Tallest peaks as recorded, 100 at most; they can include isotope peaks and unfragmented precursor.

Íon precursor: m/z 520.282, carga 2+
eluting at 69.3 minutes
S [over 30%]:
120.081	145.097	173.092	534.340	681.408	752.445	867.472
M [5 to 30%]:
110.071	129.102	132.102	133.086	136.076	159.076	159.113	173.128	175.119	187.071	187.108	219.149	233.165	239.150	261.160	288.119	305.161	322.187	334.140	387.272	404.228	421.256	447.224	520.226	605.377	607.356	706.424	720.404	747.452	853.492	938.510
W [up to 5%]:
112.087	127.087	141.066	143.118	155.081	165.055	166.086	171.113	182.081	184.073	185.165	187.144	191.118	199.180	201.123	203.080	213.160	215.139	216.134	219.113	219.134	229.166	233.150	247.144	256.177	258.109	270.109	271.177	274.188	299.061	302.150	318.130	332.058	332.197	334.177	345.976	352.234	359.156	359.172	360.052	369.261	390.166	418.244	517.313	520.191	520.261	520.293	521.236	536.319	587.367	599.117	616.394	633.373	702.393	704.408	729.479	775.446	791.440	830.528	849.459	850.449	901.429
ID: TADAFIVRF
ID confidence: 99%
Alternative assignments: nothing close
Modified residues: none
Elemental formula: C49H74N12O13
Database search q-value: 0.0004
Explained peaks:
- 112.087: imm(R-NH3)
- 120.081: imm(F)
- 145.097: a2
- 155.081: b2-H2O
- 159.076: AD-CO internal
- 166.086: y1
- 173.092: b2
- 185.165: IV-CO internal
- 187.071: AD internal
- 191.118: AF-CO internal
- 213.160: IV internal
- 219.113: AF internal
- 233.165: FI-CO internal
- 256.177: VR internal
- 258.109: ADA internal
- 261.160: FI internal
- 270.109: b3-H2O
- 288.119: b3
- 305.161: y2-NH3
- 322.187: y2
- 332.197: AFI internal
- 334.140: DAF internal
- 359.156: b4
- 369.261: IVR internal
- 404.228: y3-NH3
- 421.256: y3
- 447.224: DAFI internal
- 517.313: y4-NH3
- 534.340: y4
- 681.408: y5
- 752.445: y6
- 849.459: y7-H2O
- 850.449: y7-NH3
- 867.472: y7
- 938.510: y8
Likely also present: SVFVATFLR/2 at m/z 520.30, with y1 175.119, b2 187.108, b3 334.177, y4 536.319, y5 607.356, y6 706.424, y7 853.492

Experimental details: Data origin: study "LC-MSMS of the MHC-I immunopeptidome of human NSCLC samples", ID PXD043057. The sample was sourced from Homo sapiens. Sample conditions: material: lung tumor tissue; clinical group: non-small cell lung carcinoma; extract: MHC class I immunoprecipitation (W6/32), eluted peptides. A protease was not used on the sample before the peptides were measured. The instrument was orbitrap.